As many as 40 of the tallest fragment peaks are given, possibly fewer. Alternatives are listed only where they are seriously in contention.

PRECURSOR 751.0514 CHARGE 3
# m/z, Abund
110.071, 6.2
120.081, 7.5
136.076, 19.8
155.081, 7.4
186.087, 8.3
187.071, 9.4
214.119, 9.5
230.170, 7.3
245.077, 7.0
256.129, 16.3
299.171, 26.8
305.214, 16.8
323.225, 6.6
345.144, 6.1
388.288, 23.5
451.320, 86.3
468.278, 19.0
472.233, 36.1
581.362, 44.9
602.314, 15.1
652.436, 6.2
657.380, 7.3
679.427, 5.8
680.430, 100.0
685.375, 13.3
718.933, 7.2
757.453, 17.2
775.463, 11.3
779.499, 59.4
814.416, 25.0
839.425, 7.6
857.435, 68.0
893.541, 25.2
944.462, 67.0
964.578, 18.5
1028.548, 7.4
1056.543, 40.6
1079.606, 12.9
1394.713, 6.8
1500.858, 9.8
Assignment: [TMTpro]-YLVVNADEGEPGTC[Trioxidation]K[TMTpro]
ID confidence: good, 90%
PTMs: a TMTpro tag on the N-terminus, trioxidation on C14 and a TMTpro tag on K15
Formula: C84[13C]14H157N19[15N]4O34S
Calculated mass: 2250.1335 Da
Share of listed intensity explained: 63%
Backbone bonds with an ion: 10 of 14
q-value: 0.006
Residues whose order the peaks leave open: E8-E10, P11-T13
Assigned peaks: {"Y immonium": 136.076, "internal PG": 155.081, "internal NA": 186.087, "internal AD": 187.071, "internal VN": 214.119, "internal DE": 245.077, "internal PGT": 256.129, "tag ion": 305.214, "y1": 451.320, "b1": 468.278, "b2": 581.362, "y2": 602.314, "a3": 652.436, "b3": 680.430, "b4": 779.499, "y5-H2O": 839.425, "y5": 857.435, "b5": 893.541, "b6": 964.578, "b7": 1079.606, "b10": 1394.713}

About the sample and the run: Sample organism: Rattus norvegicus. Sample conditions: material: hippocampus; time: young adult (8 weeks old at start); tmt mix: ethanol gavage and water gavage rats; fraction: 21. Enzymatic digestion was performed using trypsin. The experiment used Q Exactive HF as its mass spectrometer.